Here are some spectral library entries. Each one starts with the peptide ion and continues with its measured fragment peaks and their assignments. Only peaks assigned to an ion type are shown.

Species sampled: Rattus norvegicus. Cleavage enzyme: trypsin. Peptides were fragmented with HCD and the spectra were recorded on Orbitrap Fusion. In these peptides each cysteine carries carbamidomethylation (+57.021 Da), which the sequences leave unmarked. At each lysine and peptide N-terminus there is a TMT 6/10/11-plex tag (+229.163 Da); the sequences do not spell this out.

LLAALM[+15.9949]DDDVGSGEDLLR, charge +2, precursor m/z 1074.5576
157.133  4 internal-LA-CO
158.092  6 y1-NH3
175.119  49 y1
185.129  4 internal-LA
199.181  6 internal-LL-CO
201.123  4 internal-DL-CO
227.176  3 internal-LL
229.118  3 internal-DL
230.170  100 cleaved tag
256.165  5 internal-LAA
271.176  12 y2-NH3
288.203  7 y2
302.098  7 internal-GED
315.260  48 a1
343.255  90 b1
346.088  4 internal-DDD
384.261  5 y3-NH3
389.131  5 internal-SGED
401.287  58 y3
428.344  14 a2
456.339  60 b2
499.381  9 a3
516.314  14 y4
527.376  59 b3
570.418  6 a4
598.413  55 b4
683.503  6 a5
702.379  8 y6
711.497  16 b5
789.410  5 y7
846.430  9 y8
909.561  5 b7-CH4SO
945.499  43 y9
1060.527  20 y10
1139.613  11 b9-CH4SO
1175.553  11 y11
1176.554  14 y11 isotope
1290.575  3 y12
1373.615  5 y13-CH4SO
1557.738  4 y15-CH4SO
Posterior probability: 99%